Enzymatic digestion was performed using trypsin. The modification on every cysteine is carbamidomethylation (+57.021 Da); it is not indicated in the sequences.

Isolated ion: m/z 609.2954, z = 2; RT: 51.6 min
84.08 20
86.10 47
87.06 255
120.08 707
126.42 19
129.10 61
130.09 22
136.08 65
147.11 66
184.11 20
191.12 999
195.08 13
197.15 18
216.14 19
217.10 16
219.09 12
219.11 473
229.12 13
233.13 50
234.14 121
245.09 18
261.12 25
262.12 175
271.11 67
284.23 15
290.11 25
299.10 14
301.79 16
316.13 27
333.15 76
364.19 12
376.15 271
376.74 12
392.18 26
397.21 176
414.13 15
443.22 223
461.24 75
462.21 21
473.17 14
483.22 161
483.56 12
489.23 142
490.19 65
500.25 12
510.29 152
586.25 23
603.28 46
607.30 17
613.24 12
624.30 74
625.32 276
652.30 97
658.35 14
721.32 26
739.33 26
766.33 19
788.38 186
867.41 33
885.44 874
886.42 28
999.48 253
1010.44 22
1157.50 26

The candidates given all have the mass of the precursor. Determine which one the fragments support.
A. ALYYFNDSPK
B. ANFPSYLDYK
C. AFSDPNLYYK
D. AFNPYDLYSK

Pick D, AFNPYDLYSK. Ion matches (b and y): 1 for A, 5 for B, 4 for C and 12 for D.

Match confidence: almost certain
Ions assigned: immonium K-NH3 (84.08), immonium L/I (86.10), immonium N (87.06), immonium F (120.08), y1-H2O (129.10), y1-NH3 (130.09), immonium Y (136.08), y1 (147.11), a2 (191.12), y2-H2O (216.14), b2 (219.11), int(DL) (229.12), int(PY-CO) (233.13), y2 (234.14), int(PY) (261.12), int(FN) (262.12), b3-NH3 (316.13), b3 (333.15), int(LYS) (364.19), int(PYD) (376.15), int(YDL) (392.18), y3 (397.21), y7++ (443.22), int(PYDL) (489.23), int(NPYD) (490.19), y8++ (500.25), y4 (510.29), y5-H2O (607.30), y5 (625.32), int(PYDLY) (652.30), int(PYDLYS) (739.33), y6 (788.38), y7 (885.44), y8 (999.48)